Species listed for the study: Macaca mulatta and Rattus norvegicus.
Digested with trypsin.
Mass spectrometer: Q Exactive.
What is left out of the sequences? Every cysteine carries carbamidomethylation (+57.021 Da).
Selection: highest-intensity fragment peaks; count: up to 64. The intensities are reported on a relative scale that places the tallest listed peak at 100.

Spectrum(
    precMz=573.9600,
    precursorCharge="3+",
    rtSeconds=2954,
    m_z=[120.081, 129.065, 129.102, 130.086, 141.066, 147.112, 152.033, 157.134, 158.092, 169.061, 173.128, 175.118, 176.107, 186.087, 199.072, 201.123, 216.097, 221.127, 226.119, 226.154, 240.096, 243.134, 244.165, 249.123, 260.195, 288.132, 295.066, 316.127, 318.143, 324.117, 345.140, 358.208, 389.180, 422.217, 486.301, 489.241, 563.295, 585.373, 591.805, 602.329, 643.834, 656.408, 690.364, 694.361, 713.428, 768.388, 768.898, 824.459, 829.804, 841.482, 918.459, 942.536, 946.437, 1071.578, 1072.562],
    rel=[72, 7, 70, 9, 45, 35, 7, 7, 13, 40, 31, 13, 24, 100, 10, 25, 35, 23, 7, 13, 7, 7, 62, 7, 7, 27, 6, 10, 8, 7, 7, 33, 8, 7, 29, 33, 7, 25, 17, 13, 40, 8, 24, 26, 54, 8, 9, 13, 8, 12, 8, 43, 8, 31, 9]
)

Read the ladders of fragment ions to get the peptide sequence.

A neutral mass of 1718.858 Da follows from the precursor at m/z 573.9600 with charge 3+.

Start at 19.018 (water plus a proton) and follow the y series from the C-terminus:
y1 147.112: +128.094 = K
y2 244.165: +97.053 = P
y3 358.208: +114.043 = N
y4 486.301: +128.093 = K
y5 585.373: +99.072 = V
y6 656.408: +71.035 = A
y7 713.428: +57.020 = G
y8 841.482: +128.054 = Q
y9 942.536: +101.054 = T
y10 1071.578: +129.042 = E
From the end of the y ladder to the whole peptide (MH+): 648.29 = a stretch that the mass alone does not identify

What the steps support is <gap 648.29>ETQGAVKNPK; they leave the rest open.

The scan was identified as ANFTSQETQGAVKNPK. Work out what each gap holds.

648.29 = ANFTSQ (calculated 648.287)
Whole peptide: calculated 1718.859 Da, measured 1718.858.

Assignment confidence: high, 99%
Fragment ions: 120.081 (immonium F), 129.065 (GA internal), 129.102 (y1-18), 130.086 (y1-17), 147.112 (y1), 158.092 (a2), 169.061 (b2-17), 186.087 (b2), 216.097 (SQ internal), 221.127 (FT-28 internal), 226.154 (y2-18), 244.165 (y2), 249.123 (FT internal), 316.127 (b3-17), 345.140 (SQE internal), 358.208 (y3), 486.301 (y4), 585.373 (y5), 591.805 (y11-17^2+), 643.834 (y12^2+), 656.408 (y6), 694.361 (y13^2+), 713.428 (y7), 824.459 (y8-17), 841.482 (y8), 942.536 (y9), 1071.578 (y10)